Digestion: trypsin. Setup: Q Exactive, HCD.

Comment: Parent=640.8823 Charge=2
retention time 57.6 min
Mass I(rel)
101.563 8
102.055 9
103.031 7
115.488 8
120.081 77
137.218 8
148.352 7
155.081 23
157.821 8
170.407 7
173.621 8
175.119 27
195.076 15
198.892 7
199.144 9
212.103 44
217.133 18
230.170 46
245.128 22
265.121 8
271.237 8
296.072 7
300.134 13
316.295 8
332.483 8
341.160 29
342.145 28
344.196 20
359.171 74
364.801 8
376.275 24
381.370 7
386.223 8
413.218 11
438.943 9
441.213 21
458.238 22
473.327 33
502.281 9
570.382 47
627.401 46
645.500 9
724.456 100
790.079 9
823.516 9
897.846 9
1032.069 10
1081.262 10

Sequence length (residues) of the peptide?
10 residues long.

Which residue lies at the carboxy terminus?
K (lysine).

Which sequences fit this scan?
NPFVVPGPPK[TMT6plex], 0.99

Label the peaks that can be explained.
376.275 -> y1, 473.327 -> y2, 570.382 -> y3, 627.401 -> y4, 724.456 -> y5, 823.516 -> y6, 212.103 -> b2, 359.171 -> b3, 458.238 -> b4, 195.076 -> b2-NH3, 341.160 -> b3-H2O, 342.145 -> b3-NH3, 441.213 -> b4-NH3, 155.081 -> internal PG, 199.144 -> internal VV, 217.133 -> internal PF-CO, 245.128 -> internal PF, 344.196 -> internal PFV, 120.081 -> immonium F, 230.170 -> whole tag

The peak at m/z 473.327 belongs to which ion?
The peak at m/z 473.327 belongs to y2, i.e. the last 2 residues (PK), charge 1+.

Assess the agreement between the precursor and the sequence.
By calculation the m/z is 640.8819, which means an error of +0.7 ppm.